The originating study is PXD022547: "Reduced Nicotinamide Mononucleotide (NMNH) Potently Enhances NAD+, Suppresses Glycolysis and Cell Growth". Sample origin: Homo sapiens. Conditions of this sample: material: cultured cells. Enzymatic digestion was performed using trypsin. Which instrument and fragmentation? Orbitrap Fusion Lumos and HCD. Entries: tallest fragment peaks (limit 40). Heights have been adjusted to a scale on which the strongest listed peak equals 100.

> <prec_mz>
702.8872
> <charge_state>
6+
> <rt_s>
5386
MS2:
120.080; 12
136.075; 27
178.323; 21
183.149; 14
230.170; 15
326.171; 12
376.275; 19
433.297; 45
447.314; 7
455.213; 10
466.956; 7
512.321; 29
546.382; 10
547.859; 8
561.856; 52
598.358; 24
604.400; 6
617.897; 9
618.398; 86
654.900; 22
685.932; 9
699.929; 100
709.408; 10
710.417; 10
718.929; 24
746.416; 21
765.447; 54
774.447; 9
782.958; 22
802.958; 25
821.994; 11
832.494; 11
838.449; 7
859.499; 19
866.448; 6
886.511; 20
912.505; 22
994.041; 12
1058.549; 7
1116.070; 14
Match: [TMT6plex]-K[TMT6plex]HGLEVIYMIEPIDEYC[Carbamidomethyl]VQQLK[TMT6plex]EFEGK[TMT6plex]
Reliability: 0.99
Explained intensity: 81%; Cleavages seen: 19 of 26; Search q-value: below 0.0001; Protein: Heat shock protein HSP 90-alpha (HSP90AA1, P07900); Protein positions: 513-539; Stretches of unproven order: K1-E5, P12-I13, D14-E15, F24-E25
Assignments: 376.275 is y1, 433.297 is y2, 709.408 is y4, 838.449 is y5, 598.358 is y6²⁺, 654.900 is y7²⁺, 718.929 is y8²⁺, 782.958 is y9²⁺, 832.494 is y10²⁺, 912.505 is y11²⁺, 994.041 is y12²⁺, 1116.070 is y14²⁺, 512.321 is b5²⁺, 561.856 is b6²⁺, 618.398 is b7²⁺, 699.929 is b8²⁺, 466.956 is b8³⁺, 765.447 is b9²⁺, 821.994 is b10²⁺, 886.511 is b11²⁺, 710.417 is y8-NH3²⁺, 774.447 is y9-NH3²⁺, 326.171 is int PID, 455.213 is int EPID, 120.080 is Imm-F, 136.075 is Imm-Y, 230.170 is tag ion